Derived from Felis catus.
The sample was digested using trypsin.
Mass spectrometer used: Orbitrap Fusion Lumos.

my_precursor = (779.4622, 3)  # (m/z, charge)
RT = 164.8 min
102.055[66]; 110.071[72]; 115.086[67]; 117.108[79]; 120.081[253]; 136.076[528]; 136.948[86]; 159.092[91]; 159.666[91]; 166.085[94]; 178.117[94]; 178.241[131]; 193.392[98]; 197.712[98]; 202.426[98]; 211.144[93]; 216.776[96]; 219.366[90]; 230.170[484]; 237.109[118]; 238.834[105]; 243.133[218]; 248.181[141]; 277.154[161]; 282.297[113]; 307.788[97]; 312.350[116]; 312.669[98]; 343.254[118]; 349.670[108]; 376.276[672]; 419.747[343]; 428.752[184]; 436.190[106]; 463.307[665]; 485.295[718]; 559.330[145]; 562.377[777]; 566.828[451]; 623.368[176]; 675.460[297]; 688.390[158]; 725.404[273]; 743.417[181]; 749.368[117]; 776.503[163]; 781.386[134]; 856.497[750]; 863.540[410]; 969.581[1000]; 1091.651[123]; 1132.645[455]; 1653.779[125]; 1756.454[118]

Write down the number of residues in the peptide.
It contains 17 residues.

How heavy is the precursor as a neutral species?
It comes to 2335.365 Da, via (m/z − 1.00728) × 3.

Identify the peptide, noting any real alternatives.
[TMT6plex]-LTDPSLLYLEVSTLVSK[TMT6plex] (99%)

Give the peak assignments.
102.06 imm. E; 136.08 imm. Y; 230.17 tag ion; 243.13 internal LE; 277.15 internal LY; 343.25 b1; 376.28 y1; 463.31 y2; 559.33 b3; 562.38 y3; 675.46 y4; 725.40 b5-H2O; 743.42 b5; 776.50 y5; 856.50 b6; 863.54 y6; 969.58 b7; 1091.65 y8; 1132.65 b8

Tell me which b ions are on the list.
b1, b3, b5, b6, b7 and b8.

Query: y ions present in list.
y1, y2, y3, y4, y5, y6 and y8.

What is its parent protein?
Exocyst complex component 3 (EXOC3, A0ABI7VQD9), residues 689 to 705.